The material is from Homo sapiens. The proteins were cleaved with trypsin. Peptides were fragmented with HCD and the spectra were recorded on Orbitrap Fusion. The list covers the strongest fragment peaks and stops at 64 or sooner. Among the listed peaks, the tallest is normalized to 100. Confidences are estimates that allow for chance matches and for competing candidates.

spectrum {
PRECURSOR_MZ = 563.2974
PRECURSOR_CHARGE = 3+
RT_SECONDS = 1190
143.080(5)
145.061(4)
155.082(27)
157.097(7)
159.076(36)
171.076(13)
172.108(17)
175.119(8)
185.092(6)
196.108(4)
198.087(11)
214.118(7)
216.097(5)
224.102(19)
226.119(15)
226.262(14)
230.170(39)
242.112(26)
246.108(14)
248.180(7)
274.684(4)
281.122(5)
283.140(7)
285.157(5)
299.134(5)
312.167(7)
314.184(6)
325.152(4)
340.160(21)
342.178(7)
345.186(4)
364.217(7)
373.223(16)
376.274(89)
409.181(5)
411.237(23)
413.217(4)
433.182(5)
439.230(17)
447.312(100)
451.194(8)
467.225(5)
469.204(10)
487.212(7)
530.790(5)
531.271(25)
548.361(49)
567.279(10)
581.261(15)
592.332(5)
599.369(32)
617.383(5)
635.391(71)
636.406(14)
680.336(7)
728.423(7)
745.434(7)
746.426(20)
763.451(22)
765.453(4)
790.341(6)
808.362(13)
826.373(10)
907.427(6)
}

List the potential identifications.
TGSPGSPGAGGVQSTAK[TMT6plex]
Confidence: 0.99
Other possibilities: none found

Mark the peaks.
145.06 internal-GS; 155.08 internal-PG; 157.10 internal-GV; 159.08 b2; 185.09 internal-SP; 198.09 internal-QS-H2O; 214.12 internal-GGV; 216.10 internal-QS; 224.10 internal-GSP-H2O; 226.12 internal-PGA; 230.17 intact tag; 242.11 internal-GSP; 246.11 b3; 274.68 y3²⁺; 283.14 internal-PGAG; 285.16 internal-GVQ; 299.13 internal-GSPG; 325.15 b4-H2O; 340.16 internal-PGAGG; 342.18 internal-GGVQ; 373.22 y5-H2O²⁺; 376.27 y1; 439.23 internal-PGAGGV; 447.31 y2; 467.23 internal-PGSPGA; 469.20 b6-H2O; 487.21 b6; 548.36 y3; 592.33 y11-H2O²⁺; 617.38 y4-H2O; 635.39 y4; 745.43 y5-H2O; 746.43 y5-NH3; 763.45 y5; 808.36 b11-H2O; 826.37 b11; 907.43 b12-H2O

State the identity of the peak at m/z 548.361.
m/z 548.361 is y3: the last 3 residues (TAK), charge 1+.

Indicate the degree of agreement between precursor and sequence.
We calculate m/z 563.2986, so the error is -2.1 ppm.

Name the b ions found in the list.
b2, b3, b6 and b11.